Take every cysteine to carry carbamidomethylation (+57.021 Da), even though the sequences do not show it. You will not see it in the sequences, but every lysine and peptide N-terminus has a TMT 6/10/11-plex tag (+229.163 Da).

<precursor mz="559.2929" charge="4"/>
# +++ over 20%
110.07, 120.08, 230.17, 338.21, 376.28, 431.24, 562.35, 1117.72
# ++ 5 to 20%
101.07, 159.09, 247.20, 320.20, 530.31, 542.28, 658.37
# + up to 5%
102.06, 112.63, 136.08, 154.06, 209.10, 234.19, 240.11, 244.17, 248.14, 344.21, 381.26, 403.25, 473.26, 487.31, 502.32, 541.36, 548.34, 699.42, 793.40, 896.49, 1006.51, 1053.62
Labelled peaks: 376.28 y1+ | 562.35 y2+ | 699.42 y3+ | 344.21 b1+ | 431.24 b2+ | 530.31 b3+ | 658.37 b4+ | 1006.51 b7+ | 403.25 a2+ | 502.32 a3+ | 209.10 int(AH) | 101.07 imm. Q | 110.07 imm. H | 120.08 imm. F | 136.08 imm. Y | 159.09 imm. W | 230.17 tag ion
Interpretation: NSVQFSNHTGYAHWK [99%]
Explained intensity: 68%
Cleavages seen: 8 of 14
From protein: Pyridoxal kinase (PDXK, O00764)
Organism: Homo sapiens
Measured neutral mass: 2233.142 Da
Termini: one end was not made by the enzyme
Order taken from the database: F5-N7, H8-A12

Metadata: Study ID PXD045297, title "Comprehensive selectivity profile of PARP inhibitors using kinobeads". This sample is of Homo sapiens origin. Experimental condition: material: lysate mix of HEK293, K-562, HepG2 cells and placenta; method: kinobeads pull-down, TMT labelled. The sample was digested using trypsin.